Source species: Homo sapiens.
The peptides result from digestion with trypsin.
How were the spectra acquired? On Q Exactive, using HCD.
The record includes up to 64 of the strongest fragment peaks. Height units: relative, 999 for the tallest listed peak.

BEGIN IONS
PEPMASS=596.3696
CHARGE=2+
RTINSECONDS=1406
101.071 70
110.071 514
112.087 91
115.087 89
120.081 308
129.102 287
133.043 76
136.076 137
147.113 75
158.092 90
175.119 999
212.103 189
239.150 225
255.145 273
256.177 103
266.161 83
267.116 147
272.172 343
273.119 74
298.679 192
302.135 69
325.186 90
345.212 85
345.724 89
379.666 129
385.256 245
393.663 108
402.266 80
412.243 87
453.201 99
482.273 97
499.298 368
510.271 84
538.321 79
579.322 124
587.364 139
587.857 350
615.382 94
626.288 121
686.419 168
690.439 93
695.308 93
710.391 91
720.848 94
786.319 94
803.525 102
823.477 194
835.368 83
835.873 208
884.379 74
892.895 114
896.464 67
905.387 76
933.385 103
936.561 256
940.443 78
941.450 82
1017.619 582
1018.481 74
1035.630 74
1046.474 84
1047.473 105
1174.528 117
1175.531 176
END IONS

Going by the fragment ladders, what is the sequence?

With m/z 596.3696 and charge 2+, the precursor has a neutral mass of 1190.725 Da.

y series, C-terminal residue first, counted from water plus a proton (19.018):
y1 175.119: +156.101 = R
y? 615.382: +440.263 = an unresolved gap
y? 686.419: +71.037 = A
y? 823.477: +137.058 = H
y? 936.561: +113.084 = L/I
What is left from the last y ion to MH+: 255.17 = possibly R + V

b series read N-terminus first; origin at a proton (1.007):
b2 256.177: +255.170 = possibly R + V
b? 690.439: +434.262 = an unresolved gap
b? 803.525: +113.086 = L/I
b? 1017.619: +214.094 = possibly D + V
MH+ less water exceeds the last b ion by 156.10, corresponding to R

b 690.439 plus y 615.382 differs from the neutral mass plus two protons by 113.08 = L/I

Putting the steps together: (255.170 Da)LHALL(214.094 Da)R. This is not a full sequence. Leu and Ile weigh the same, so both are written L.

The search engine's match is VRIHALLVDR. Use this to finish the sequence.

The gap of 255.170 is VR, calculated 255.170.
The gap of 214.094 is VD, calculated 214.095.
Its calculated mass is 1190.725 Da, and the precursor gives 1190.725.

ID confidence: 99%
Labelled peaks: 110.07: Imm-H | 112.09: Imm-R-NH3 | 158.09: y1-NH3 | 175.12: y1 | 239.15: b2-NH3 | 256.18: b2 | 273.12: y2-NH3 | 345.72: b6^2 | 402.27: b7^2 | 412.24: y7^2 | 538.32: y9-NH3^2 | 587.36: p-H2O^2 | 587.86: p-NH3^2 | 615.38: y5 | 686.42: y6 | 690.44: b6 | 803.53: b7 | 823.48: y7 | 936.56: y8 | 1017.62: b9